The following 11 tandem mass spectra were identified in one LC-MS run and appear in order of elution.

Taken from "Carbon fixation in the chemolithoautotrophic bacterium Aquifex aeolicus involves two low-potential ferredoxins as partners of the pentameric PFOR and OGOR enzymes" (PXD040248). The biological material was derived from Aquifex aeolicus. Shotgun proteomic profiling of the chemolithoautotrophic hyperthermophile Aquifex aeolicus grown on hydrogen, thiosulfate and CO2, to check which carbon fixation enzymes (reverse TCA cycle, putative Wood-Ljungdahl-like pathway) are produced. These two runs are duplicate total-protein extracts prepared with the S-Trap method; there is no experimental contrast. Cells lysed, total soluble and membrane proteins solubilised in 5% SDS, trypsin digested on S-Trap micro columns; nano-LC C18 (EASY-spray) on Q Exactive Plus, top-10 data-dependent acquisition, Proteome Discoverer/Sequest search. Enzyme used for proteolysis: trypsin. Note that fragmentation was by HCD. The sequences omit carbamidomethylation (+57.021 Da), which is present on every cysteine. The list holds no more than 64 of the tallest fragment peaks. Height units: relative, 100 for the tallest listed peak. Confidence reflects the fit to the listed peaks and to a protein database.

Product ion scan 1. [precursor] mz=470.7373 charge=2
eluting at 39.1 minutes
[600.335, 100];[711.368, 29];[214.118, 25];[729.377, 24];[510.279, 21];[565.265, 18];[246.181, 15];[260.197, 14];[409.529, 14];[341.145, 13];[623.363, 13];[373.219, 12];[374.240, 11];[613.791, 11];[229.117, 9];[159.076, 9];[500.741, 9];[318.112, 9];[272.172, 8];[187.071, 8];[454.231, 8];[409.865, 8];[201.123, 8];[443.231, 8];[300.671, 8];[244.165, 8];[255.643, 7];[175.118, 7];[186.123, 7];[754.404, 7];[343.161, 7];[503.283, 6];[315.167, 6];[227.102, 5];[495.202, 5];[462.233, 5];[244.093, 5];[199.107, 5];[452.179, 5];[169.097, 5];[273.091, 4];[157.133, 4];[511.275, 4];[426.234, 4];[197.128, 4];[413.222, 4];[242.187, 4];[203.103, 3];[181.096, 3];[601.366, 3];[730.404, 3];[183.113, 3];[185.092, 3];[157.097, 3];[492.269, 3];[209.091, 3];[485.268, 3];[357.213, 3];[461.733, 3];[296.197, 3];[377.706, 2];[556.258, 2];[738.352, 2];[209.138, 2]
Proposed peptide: DAMLHTPR
Est. probability: 0.99
Formula: C39H65N13O12S | Backbone bonds with an ion: 7 of 7 | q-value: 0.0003 | Observed mass: 939.460 Da | Order not fixed by the main ion series: none
Explained peaks:
ion	m/z
y4	510.279
y5	623.363
y3	373.219
a2	159.076
b3	318.112
y2	272.172
b2	187.071
y4++	255.643
y1	175.118
y6	754.404
y7++	413.222
y4-H2O	492.269
precursor-H2O++	461.733
y6++	377.706

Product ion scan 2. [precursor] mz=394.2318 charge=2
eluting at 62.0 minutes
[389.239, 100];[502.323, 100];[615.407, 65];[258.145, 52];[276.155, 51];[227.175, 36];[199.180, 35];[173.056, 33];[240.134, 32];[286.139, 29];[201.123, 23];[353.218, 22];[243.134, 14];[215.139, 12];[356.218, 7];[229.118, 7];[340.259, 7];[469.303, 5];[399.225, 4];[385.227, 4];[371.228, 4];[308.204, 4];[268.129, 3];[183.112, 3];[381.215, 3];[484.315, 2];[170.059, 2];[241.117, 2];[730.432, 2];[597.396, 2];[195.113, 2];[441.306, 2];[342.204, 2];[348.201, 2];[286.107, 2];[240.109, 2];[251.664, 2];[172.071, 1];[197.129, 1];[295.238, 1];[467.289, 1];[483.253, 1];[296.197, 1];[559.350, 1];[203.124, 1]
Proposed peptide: GDLLLEK
Est. probability: 0.99
Formula: C35H62N8O12 | Backbone bonds with an ion: 5 of 6 | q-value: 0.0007 | Observed mass: 786.449 Da | Order not fixed by the main ion series: E6-K7
Explained peaks:
ion	m/z
y3	389.239
y4	502.323
y5	615.407
a3	258.145
y2	276.155
LL internal	227.175
LL-CO internal	199.180
b2	173.056
b3	286.139
DL-CO internal	201.123
LE internal	243.134
LE-CO internal	215.139
LLE internal	356.218
DL internal	229.118
LLL internal	340.259
LLLE internal	469.303
b4	399.225
precursor-H2O++	385.227
y3-H2O	371.228
y5++	308.204
b3-H2O	268.129
b4-H2O	381.215
y4-H2O	484.315
y6	730.432
y5-H2O	597.396
DLL internal	342.204
y4++	251.664

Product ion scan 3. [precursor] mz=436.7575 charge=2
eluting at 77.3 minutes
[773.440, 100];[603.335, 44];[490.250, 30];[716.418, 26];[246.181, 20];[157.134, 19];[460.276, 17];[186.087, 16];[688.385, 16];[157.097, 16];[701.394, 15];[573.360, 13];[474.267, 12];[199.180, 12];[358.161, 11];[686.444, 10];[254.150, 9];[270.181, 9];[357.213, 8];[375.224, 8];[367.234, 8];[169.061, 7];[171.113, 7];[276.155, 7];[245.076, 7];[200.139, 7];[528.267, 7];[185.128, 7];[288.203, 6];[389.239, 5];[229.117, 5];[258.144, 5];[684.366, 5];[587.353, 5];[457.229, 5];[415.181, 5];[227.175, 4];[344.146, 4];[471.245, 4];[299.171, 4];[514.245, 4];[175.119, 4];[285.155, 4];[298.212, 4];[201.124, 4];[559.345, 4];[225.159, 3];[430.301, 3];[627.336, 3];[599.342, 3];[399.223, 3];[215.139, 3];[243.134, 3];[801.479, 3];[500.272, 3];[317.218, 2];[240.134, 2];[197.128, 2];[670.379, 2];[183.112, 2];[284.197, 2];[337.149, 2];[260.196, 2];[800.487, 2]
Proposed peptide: VGLIDEVK
Est. probability: 0.99
Formula: C39H69N9O13 | Backbone bonds with an ion: 6 of 7 | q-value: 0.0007 | Observed mass: 871.500 Da | Order not fixed by the main ion series: V7-K8
Explained peaks:
ion	m/z
y7	773.440
y5	603.335
y4	490.250
y6	716.418
y2	246.181
b2	157.097
LI-CO internal	199.180
IDE internal	358.161
b3	270.181
y3-H2O	357.213
y3	375.224
GL internal	171.113
DE internal	245.076
ID internal	229.117
IDEV internal	457.229
LI internal	227.175
DEV internal	344.146
LIDE internal	471.245
ID-CO internal	201.124
b6	627.336
a6	599.342
GLID internal	399.223
GLI internal	284.197
Apparently also in the isolation window: ANLLALEK [z=2] - b2 186.087, y2 276.155, b3 299.171, y3 389.239, y4 460.276, y5 573.360, y6 686.444, y7 800.487

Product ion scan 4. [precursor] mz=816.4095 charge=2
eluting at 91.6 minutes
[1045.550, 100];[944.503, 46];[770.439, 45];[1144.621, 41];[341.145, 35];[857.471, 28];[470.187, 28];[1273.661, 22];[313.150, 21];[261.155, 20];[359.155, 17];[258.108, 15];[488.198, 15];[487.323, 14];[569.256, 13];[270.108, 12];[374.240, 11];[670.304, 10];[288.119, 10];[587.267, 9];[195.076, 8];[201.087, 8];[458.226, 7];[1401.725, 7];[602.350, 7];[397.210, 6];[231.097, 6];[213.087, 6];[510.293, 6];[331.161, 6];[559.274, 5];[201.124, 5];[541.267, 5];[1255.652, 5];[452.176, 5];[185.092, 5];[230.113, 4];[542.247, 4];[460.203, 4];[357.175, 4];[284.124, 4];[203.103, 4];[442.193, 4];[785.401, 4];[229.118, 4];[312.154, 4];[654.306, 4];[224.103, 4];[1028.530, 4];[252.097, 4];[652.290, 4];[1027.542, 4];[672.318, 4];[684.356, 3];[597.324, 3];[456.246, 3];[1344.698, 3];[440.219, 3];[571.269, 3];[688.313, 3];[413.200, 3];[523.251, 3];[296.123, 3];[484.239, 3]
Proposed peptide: ETGAEVTSSPADLINK
Est. probability: 0.99
Formula: C68H114N18O28 | Backbone bonds with an ion: 12 of 15 | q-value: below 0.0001 | Observed mass: 1630.804 Da | Order not fixed by the main ion series: E1-T2, P10-A11, N15-K16
Explained peaks:
ion	m/z
y10	1045.550
y9	944.503
y7	770.439
y11	1144.621
b4-H2O	341.145
y8	857.471
b5-H2O	470.187
y12	1273.661
y2	261.155
b4	359.155
GAE internal	258.108
b5	488.198
y4	487.323
b6-H2O	569.256
b3-H2O	270.108
y3	374.240
b7-H2O	670.304
b3	288.119
b6	587.267
AE internal	201.087
y14	1401.725
y5	602.350
PADL internal	397.210
b2	231.097
b2-H2O	213.087
PADLI internal	510.293
a4	331.161
a6	559.274
VT internal	201.124
y12-H2O	1255.652
SP internal	185.092
TGA internal	230.113
a5	460.203
GAEV internal	357.175
PAD internal	284.124
a2	203.103
EV internal	229.118
y10-NH3	1028.530
y10-H2O	1027.542
DLIN internal	456.246
y13	1344.698
b7	688.313

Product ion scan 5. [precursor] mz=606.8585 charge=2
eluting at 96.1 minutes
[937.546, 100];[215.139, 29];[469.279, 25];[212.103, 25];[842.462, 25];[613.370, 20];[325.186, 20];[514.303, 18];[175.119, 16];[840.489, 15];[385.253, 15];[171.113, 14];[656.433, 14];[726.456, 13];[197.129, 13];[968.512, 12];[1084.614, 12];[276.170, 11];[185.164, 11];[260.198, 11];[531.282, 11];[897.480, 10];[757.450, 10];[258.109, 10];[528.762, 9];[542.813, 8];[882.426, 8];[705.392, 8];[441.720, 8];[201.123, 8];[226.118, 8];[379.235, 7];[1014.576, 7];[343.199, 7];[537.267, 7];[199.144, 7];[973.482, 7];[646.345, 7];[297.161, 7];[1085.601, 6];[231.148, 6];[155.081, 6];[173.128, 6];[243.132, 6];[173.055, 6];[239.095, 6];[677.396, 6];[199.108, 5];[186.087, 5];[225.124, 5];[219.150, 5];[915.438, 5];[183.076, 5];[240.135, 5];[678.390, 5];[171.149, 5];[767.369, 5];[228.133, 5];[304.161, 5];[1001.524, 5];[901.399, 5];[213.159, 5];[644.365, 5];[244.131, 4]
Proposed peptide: KFPNLVEPLR
Est. probability: 0.99
Formula: C57H93N15O14 | Backbone bonds with an ion: 8 of 9 | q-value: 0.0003 | Observed mass: 1211.702 Da | Order not fixed by the main ion series: P8-L9
Explained peaks:
ion	m/z
y8	937.546
y8++	469.279
y5	613.370
PNL internal	325.186
y4	514.303
y1	175.119
y7	840.489
y3	385.253
y6	726.456
y9	1084.614
b2	276.170
y9++	542.813

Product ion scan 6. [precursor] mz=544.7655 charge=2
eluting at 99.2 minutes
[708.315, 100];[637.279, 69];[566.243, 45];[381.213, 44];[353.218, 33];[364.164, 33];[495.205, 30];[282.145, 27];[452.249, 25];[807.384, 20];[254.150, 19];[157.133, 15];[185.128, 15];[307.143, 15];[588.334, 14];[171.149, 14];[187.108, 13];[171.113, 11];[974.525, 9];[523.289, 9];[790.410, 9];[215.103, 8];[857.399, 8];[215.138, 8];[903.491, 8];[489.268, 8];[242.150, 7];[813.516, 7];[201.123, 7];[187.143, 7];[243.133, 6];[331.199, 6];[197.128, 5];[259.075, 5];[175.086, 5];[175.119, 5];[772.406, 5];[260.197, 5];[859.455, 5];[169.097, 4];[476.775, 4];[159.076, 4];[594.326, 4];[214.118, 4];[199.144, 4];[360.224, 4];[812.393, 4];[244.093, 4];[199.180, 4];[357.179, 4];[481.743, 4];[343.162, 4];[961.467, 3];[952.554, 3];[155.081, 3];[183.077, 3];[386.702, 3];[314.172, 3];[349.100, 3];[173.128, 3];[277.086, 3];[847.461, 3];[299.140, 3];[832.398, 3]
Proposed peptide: (pyro)-QAVVAAAMGCK
Est. probability: 0.99
Formula: C45H77N13O14S2 | Backbone bonds with an ion: 8 of 10 | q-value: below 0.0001 | Observed mass: 1087.516 Da | Order not fixed by the main ion series: Q1-A2, C10-K11
Explained peaks:
ion	m/z
y7	708.315
y6	637.279
y5	566.243
b4	381.213
a4	353.218
y3	364.164
y4	495.205
b3	282.145
b5	452.249
y8	807.384
a3	254.150
y2	307.143
VV-CO internal	171.149
AV internal	171.113
b6	523.289
VAA internal	242.150
b7	594.326
AAA internal	214.118
VV internal	199.144
a2	155.081
b2	183.077
MGC internal	349.100

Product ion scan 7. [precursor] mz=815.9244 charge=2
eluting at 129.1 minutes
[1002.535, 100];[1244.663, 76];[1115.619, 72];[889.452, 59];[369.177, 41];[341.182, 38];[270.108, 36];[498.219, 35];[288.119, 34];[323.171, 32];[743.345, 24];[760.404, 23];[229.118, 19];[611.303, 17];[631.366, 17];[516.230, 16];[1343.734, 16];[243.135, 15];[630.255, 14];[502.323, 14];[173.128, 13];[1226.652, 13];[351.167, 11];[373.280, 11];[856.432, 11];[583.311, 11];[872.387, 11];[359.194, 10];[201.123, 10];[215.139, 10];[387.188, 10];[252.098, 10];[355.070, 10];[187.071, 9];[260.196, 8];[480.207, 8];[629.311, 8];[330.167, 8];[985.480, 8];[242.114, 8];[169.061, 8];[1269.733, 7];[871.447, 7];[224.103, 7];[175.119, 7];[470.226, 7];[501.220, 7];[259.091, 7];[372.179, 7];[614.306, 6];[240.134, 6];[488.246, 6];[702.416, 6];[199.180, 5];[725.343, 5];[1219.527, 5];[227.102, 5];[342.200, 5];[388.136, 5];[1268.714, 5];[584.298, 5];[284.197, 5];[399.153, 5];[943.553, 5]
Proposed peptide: EGTVEIIEEEELLK
Est. probability: 0.99
Formula: C71H119N15O28 | Backbone bonds with an ion: 11 of 13 | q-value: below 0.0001 | Observed mass: 1629.834 Da | Order not fixed by the main ion series: E1-G2, L13-K14
Explained peaks:
ion	m/z
y8	1002.535
y10	1244.663
y9	1115.619
y7	889.452
b4-H2O	369.177
b3-H2O	270.108
b5-H2O	498.219
b3	288.119
y6	760.404
VE internal	229.118
b6-H2O	611.303
y5	631.366
b5	516.230
y11	1343.734
EI internal	243.135
y4	502.323
TV-CO internal	173.128
y10-H2O	1226.652
y3	373.280
a4	359.194
TV internal	201.123
EI-CO internal	215.139
b4	387.188
b2	187.071
y2	260.196
b6	629.311
TVE internal	330.167
b2-H2O	169.061
b8	871.447
IEEE internal	501.220
EE internal	259.091
IEE internal	372.179
VEI internal	342.200
EEE internal	388.136

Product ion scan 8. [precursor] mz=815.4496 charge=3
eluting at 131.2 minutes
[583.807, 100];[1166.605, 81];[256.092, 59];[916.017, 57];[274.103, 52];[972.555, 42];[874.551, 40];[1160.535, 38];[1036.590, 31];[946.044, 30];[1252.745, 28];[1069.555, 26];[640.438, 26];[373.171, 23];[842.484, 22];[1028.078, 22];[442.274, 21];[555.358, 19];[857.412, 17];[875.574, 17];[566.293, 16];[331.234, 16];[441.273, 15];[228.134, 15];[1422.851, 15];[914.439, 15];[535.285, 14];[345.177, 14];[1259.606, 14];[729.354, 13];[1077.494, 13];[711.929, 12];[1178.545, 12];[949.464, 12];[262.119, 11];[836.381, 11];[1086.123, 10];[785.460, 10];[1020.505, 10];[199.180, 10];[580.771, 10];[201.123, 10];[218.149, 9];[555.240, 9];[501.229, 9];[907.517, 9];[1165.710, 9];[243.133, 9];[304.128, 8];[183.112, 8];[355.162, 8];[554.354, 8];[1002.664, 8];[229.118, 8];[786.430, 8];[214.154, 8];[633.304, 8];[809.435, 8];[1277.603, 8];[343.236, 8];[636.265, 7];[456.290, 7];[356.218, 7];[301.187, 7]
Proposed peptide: GSEVQIFNFGISYKPHPLVALK
Est. probability: 0.98
Formula: C116H178N28O30 | Backbone bonds with an ion: 12 of 21 | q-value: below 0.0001 | Observed mass: 2443.327 Da | Order not fixed by the main ion series: G1-E3, G10-I11, Y13-K14, P15-H16, P17-V19, A20-K22
Explained peaks:
ion	m/z
b3-H2O	256.092
y16++	916.017
b3	274.103
y17++	972.555
y8	874.551
y18++	1036.590
y11	1252.745
y6	640.438
b4	373.171
y15++	842.484
y18-NH3++	1028.078
b8-H2O	857.412
y3	331.234
VQ internal	228.134
y13	1422.851
a4	345.177
y13++	711.929
FN internal	262.119
y19++	1086.123
y14++	785.460
IS internal	201.123
b5	501.229
y10	1165.710
IS-H2O internal	183.112
b4-H2O	355.162
EV internal	229.118
Apparently also in the isolation window: VDTHLYQGYTVPPYYDSLLAK [z=3] - y2 218.149, b5 566.293, b6 729.354, y7 809.435, b8 914.439, y9 1069.555, b9 1077.494, y10 1166.605, b10 1178.545

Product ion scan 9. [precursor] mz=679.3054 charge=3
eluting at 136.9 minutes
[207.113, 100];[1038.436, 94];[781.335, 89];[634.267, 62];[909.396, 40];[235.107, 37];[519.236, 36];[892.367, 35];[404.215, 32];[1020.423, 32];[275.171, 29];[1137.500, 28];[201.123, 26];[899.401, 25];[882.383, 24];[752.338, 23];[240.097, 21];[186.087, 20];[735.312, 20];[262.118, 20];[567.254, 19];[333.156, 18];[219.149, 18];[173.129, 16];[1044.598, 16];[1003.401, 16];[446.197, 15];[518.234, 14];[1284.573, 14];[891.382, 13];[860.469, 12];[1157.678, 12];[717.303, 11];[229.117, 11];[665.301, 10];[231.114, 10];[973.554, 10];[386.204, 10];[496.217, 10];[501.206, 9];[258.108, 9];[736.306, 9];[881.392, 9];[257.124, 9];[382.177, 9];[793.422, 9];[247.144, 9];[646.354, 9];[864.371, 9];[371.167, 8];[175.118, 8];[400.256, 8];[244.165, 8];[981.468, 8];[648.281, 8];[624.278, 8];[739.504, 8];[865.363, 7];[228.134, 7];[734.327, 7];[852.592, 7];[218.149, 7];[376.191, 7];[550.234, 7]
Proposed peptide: SFFNAGQFVEQFDDEGAK
Est. probability: 0.99
Formula: C92H126N22O31 | Backbone bonds with an ion: 15 of 17 | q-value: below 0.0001 | Observed mass: 2034.894 Da | Order not fixed by the main ion series: S1-F2, A17-K18
Explained peaks:
ion	m/z
a2	207.113
y9	1038.436
y7	781.335
y6	634.267
y8	909.396
b2	235.107
y5	519.236
y8-NH3	892.367
y4	404.215
y9-H2O	1020.423
y3	275.171
y10	1137.500
y2-NH3	201.123
b8	899.401
b8-NH3	882.383
b7	752.338
EQ-H2O internal	240.097
NA internal	186.087
b7-NH3	735.312
FN internal	262.118
b5	567.254
FNA internal	333.156
FV-CO internal	219.149
y8-H2O++	446.197
y11	1284.573
y8-H2O	891.382
VE internal	229.117
y4-H2O	386.204
b4	496.217
EQ internal	258.108
b8-H2O	881.392
AGQ internal	257.124
b3	382.177
FV internal	247.144
NAGQ internal	371.167
b6	624.278
b7-H2O	734.327
y2	218.149
b5-NH3	550.234

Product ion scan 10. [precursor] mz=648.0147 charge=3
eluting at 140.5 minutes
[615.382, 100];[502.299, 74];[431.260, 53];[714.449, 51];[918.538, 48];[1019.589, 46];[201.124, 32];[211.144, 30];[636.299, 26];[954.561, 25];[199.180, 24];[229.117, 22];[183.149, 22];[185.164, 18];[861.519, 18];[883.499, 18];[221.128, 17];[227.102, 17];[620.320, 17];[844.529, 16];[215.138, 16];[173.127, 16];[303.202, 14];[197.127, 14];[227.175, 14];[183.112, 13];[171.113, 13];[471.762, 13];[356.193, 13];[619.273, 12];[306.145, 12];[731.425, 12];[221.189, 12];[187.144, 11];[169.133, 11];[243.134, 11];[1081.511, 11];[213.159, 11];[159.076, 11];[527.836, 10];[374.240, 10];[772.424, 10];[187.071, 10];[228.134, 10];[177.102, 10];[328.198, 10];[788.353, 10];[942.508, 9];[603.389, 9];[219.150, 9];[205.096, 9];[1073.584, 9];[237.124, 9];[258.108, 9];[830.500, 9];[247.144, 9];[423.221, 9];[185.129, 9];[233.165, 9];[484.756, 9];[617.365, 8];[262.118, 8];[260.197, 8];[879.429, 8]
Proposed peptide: SSTFNVSTVTGFVLAGAGVK
Est. probability: 0.99
Formula: C87H140N22O28 | Backbone bonds with an ion: 10 of 19 | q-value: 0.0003 | Observed mass: 1941.022 Da | Order not fixed by the main ion series: S1-V6, S7-V9, G18-K20
Explained peaks:
ion	m/z
y7	615.382
y6	502.299
y5	431.260
y8	714.449
y10	918.538
y11	1019.589
TV internal	201.124
b6	636.299
VL-CO internal	185.164
y9	861.519
TV-CO internal	173.127
y3	303.202
TV-H2O internal	183.112
b6-NH3	619.273
TGF internal	306.145
b11	1081.511
VL internal	213.159
TG internal	159.076
y4	374.240
AGV internal	228.134
GF-CO internal	177.102
FV-CO internal	219.150
GF internal	205.096
b3-H2O	258.108
FV internal	247.144
LA internal	185.129
FN internal	262.118

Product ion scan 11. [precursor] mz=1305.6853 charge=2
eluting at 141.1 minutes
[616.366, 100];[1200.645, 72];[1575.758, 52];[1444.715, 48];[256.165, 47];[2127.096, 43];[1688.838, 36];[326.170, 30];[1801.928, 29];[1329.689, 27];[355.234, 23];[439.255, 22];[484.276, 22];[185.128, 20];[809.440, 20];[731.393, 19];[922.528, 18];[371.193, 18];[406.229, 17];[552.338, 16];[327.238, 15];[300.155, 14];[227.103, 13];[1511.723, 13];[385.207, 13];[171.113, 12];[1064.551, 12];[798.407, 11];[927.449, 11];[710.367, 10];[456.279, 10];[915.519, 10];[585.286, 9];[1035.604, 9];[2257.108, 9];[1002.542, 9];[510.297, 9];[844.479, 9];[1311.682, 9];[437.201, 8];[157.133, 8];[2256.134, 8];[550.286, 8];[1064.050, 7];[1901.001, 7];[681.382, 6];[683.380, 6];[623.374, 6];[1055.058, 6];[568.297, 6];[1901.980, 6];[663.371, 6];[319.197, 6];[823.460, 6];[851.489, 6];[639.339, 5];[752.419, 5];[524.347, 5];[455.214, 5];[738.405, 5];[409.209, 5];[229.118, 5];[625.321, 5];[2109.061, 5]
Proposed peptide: AIAVEPEVLLMDEPTSALDPISTAK
Est. probability: 0.99
Formula: C115H192N26O40S | Backbone bonds with an ion: 18 of 24 | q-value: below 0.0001 | Observed mass: 2609.356 Da | Order not fixed by the main ion series: A1-I2, P6-E7, P14-T15, P20-I21, T23-K25
Explained peaks:
ion	m/z
y6	616.366
y12	1200.645
y15	1575.758
y14	1444.715
b3	256.165
y20	2127.096
y16	1688.838
VEP internal	326.170
y17	1801.928
y13	1329.689
b4	355.234
PEVL internal	439.255
b5	484.276
b2	185.128
b8	809.440
y7	731.393
b9	922.528
y4	406.229
PEVLL internal	552.338
a4	327.238
AVE internal	300.155
EP internal	227.103
AV internal	171.113
y20++ isotope	1064.551
b7	710.367
a5	456.279
y9	915.519
PTSALD internal	585.286
b10	1035.604
y10	1002.542
y8	844.479
y13-H2O	1311.682
a2	157.133
y21	2256.134
y20++	1064.050
y18	1901.001
PEVLLM internal	683.380
y3	319.197
VEPE internal	455.214
VE internal	229.118
y20-H2O	2109.061